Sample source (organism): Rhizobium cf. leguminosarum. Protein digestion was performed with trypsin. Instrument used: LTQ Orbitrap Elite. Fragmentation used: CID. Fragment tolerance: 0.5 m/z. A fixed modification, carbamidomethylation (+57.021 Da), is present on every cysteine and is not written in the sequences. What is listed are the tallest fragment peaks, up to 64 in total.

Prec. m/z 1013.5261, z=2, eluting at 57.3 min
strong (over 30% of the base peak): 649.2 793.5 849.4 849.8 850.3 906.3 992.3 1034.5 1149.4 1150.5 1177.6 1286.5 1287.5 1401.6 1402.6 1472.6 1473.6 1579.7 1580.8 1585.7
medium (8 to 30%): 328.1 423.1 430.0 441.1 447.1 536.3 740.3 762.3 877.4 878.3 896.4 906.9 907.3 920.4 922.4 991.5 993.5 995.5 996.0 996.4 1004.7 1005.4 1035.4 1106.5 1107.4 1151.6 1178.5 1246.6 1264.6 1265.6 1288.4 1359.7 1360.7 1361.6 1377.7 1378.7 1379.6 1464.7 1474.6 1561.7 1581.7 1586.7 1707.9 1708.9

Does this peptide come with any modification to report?
No modification to report.

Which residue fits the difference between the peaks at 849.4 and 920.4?
The gap comes to 71.0. The residue that fits is alanine (A), residue mass 71.0.

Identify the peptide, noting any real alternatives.
TILLLADHDNASLSDQTAK
P(correct): 99%

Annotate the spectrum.
b3 at 328.1 | b4-H2O at 423.1 | b4 at 441.1 | y4 at 447.1 | b5-H2O at 536.3 | y6 at 649.2 | b7 at 740.3 | y7 at 762.3 | y15 2+ at 793.5 | y8 at 849.4 | y16 2+ at 850.3 | b8 at 877.4 | b8 iso1 at 878.3 | y17 2+ at 906.3 | y9 at 920.4 | precursor-H2O 2+ at 1004.7 | y10 at 1034.5 | y10 iso1 at 1035.4 | b10 at 1106.5 | b10 iso1 at 1107.4 | y11 at 1149.4 | y11 iso1 at 1150.5 | b11 at 1177.6 | b11 iso1 at 1178.5 | b12-H2O at 1246.6 | b12 at 1264.6 | y12 at 1286.5 | y12 iso1 at 1287.5 | b13-H2O at 1359.7 | b13-NH3 at 1360.7 | b13-NH3 iso1 at 1361.6 | b13 at 1377.7 | b13 iso1 at 1378.7 | y13 at 1401.6 | y13 iso1 at 1402.6 | b14 at 1464.7 | y14 at 1472.6 | y14 iso1 at 1473.6 | b15-H2O at 1561.7 | b15 at 1579.7 | b15 iso1 at 1580.8 | y15 at 1585.7 | y15 iso1 at 1586.7 | b16 at 1707.9

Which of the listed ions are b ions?
b3, b4, b7, b8, b10, b11, b12, b13, b14, b15 and b16.

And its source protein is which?
Electron transfer flavoprotein subunit beta (CUJ84_Chr004322, A0A2K9Z8R2, Rhizobium leguminosarum), residues 260 to 278 (other genes whose proteins hold it: 26).